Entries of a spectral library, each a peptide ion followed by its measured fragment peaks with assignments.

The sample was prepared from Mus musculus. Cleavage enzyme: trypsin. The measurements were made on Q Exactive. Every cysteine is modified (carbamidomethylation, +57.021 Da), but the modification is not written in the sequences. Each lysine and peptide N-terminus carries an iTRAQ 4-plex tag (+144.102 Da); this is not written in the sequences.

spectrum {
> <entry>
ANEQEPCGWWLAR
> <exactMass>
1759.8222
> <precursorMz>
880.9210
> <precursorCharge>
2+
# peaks
mz 110.071 i 251
mz 120.081 i 143
mz 130.065 i 130
mz 136.076 i 506
mz 138.055 i 150
mz 145.109 i 999 ann intact tag
mz 158.092 i 180 ann y1-NH3
mz 159.092 i 328 ann W immonium
mz 175.119 i 822 ann y1
mz 188.151 i 299 ann a1
mz 207.138 i 297
mz 216.147 i 277 ann b1
mz 246.156 i 145 ann y2
mz 258.193 i 160
mz 273.167 i 148
mz 278.176 i 259
mz 291.215 i 631
mz 315.113 i 182 ann internal PCG
mz 330.189 i 243 ann b2
mz 392.263 i 126
mz 404.192 i 432
mz 420.259 i 130
mz 458.309 i 131
mz 459.233 i 515 ann b3
mz 473.197 i 182
mz 545.318 i 140 ann y4
mz 572.353 i 163
mz 587.291 i 277 ann b4
mz 686.395 i 285
mz 692.338 i 138
mz 716.335 i 269 ann b5
mz 769.431 i 310
mz 770.437 i 393
mz 788.426 i 136 ann y6
mz 799.481 i 191
mz 884.476 i 133
mz 1045.506 i 860 ann y8
mz 1174.549 i 212 ann y9
mz 1285.576 i 180 ann y10-NH3
mz 1616.732 i 210
}
Match confidence: confident

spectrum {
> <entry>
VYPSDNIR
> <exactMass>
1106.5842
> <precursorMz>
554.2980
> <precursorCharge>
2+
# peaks
mz 110.071 i 132
mz 136.076 i 171 ann Y immonium
mz 145.108 i 999 ann intact tag
mz 145.114 i 104
mz 158.092 i 89 ann y1-NH3
mz 175.119 i 475 ann y1
mz 216.182 i 221 ann a1
mz 230.198 i 118
mz 244.177 i 324 ann b1
mz 258.193 i 174
mz 291.215 i 899
mz 300.118 i 86 ann internal PSD
mz 385.219 i 94 ann y3-NH3
mz 402.246 i 571 ann y3
mz 404.299 i 246
mz 407.241 i 94 ann b2
mz 414.162 i 175 ann internal PSDN
mz 499.252 i 93
mz 505.347 i 349
mz 522.326 i 105
mz 522.821 i 95
mz 527.246 i 93 ann internal PSDNI
mz 565.288 i 129
mz 602.324 i 118
mz 604.306 i 105 ann y5
mz 620.374 i 110
mz 684.331 i 135 ann y6-NH3
mz 701.357 i 920 ann y6
mz 706.353 i 84 ann b5
mz 721.422 i 191
mz 815.382 i 96
mz 817.415 i 81
mz 820.396 i 82 ann b6
mz 831.469 i 85
mz 832.456 i 183
mz 849.481 i 185
mz 864.421 i 820 ann y7
mz 962.454 i 134
mz 962.563 i 306
mz 963.486 i 907
}
Match confidence: confident